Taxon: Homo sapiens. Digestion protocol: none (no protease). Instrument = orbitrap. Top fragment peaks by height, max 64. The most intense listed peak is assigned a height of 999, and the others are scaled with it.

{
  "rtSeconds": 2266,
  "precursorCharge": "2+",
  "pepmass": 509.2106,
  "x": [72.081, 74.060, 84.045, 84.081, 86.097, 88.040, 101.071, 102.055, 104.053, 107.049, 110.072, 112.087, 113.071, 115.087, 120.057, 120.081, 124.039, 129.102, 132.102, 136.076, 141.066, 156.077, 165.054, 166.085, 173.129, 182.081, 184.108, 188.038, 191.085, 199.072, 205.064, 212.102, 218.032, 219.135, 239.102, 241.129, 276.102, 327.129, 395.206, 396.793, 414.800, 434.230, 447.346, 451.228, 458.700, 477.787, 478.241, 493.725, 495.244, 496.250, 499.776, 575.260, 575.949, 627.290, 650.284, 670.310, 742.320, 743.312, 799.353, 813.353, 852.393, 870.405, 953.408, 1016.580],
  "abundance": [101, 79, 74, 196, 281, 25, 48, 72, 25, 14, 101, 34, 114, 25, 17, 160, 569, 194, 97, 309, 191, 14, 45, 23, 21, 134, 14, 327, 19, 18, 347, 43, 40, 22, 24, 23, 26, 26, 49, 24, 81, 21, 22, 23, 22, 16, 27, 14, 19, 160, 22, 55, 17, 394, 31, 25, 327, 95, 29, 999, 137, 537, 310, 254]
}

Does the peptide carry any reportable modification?
Yes. Modification entry: oxidation on M2.

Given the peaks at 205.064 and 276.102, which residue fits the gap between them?
Gap: 71.038 | Match: alanine (A) | Residue mass: 71.037

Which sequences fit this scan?
1) GM[+15.9949]ADMTRGY - 0.99

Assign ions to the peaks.
y1 (182.081); y2 (239.102); y3 (395.206); y4 (496.250); y5 (627.290); y6 (742.320); y7 (813.353); b2 (205.064); b3 (276.102); y4-H2O (478.241); b2-CH4SO (141.066); b3-CH4SO (212.102); b4-CH4SO (327.129); T immonium (74.060); D immonium (88.040); M immonium (104.053); R-NH3 immonium (112.087); Y immonium (136.076)

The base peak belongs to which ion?
The peak at m/z 813.353 is the ion y7, which here means the last 7 residues (ADMTRGY), charge 1+.

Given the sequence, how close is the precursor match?
+1.1 ppm, based on a calculated m/z of 509.2101.

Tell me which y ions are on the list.
y1, y2, y3, y4, y5, y6 and y7.

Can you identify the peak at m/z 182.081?
The ion y1 accounts for m/z 182.081: the last residue (Y), charge 1+.